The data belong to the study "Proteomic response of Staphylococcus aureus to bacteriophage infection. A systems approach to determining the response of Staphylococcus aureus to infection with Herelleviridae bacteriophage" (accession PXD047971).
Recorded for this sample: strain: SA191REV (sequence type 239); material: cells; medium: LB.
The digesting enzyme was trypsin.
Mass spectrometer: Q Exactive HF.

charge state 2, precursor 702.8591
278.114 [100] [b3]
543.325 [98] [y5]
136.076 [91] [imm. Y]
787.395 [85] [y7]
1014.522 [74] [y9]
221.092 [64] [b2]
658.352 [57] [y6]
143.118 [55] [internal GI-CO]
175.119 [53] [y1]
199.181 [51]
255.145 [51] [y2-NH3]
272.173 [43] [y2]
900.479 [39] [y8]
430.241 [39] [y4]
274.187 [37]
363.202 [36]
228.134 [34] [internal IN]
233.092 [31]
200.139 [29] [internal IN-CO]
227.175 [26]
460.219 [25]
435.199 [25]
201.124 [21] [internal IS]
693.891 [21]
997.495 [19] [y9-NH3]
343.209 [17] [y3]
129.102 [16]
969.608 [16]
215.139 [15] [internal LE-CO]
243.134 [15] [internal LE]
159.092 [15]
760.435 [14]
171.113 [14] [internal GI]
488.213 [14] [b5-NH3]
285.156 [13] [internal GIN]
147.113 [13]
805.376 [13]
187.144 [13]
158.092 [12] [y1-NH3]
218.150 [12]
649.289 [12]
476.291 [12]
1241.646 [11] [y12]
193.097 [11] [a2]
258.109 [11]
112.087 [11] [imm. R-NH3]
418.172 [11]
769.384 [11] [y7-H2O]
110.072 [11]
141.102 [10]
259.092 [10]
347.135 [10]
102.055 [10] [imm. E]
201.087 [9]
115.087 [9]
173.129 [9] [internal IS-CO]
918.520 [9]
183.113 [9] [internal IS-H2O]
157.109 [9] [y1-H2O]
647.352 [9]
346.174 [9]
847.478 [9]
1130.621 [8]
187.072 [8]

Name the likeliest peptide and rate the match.
YGGINLEDISAPR, probability 99%

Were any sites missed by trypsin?
None were missed.

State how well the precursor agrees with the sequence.
The calculated m/z comes out at 702.8595, for an error of -0.6 ppm.